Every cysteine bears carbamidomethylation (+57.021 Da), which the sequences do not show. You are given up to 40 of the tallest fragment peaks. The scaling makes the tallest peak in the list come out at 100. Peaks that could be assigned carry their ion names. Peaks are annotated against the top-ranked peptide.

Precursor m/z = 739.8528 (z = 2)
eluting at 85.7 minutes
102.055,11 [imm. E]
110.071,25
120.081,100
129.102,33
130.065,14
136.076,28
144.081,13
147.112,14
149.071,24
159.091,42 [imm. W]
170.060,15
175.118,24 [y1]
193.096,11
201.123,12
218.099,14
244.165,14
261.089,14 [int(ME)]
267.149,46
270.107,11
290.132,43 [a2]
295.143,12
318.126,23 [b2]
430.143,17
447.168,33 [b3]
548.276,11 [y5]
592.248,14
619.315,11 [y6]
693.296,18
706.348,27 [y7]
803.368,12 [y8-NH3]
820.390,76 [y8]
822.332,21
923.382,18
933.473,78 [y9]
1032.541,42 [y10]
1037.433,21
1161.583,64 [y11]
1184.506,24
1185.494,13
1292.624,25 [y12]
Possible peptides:
  WMEVINSATNSAR (prob. 90%)
Modified residues: none
Matched intensity: 50%
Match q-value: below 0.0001
Observed mass: 1477.691 Da
Stretches of unproven order: T9-A12
Another precursor seems to contribute: FFFNTETGACER [z=2] - 295.143 b2, 592.248 y5, 693.296 y6, 923.382 y8, 1037.433 y9

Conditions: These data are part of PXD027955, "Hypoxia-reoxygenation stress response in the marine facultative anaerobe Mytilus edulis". The sample is from Mytilus edulis. The sample: material: digestive gland mitochondria; extract: phosphoprotein enrichment; treatment: hypoxia-reoxygenation (10 min anoxia, 15 min reoxygenation). Proteins were cut into peptides with trypsin. Acquisition instrument: Q Exactive.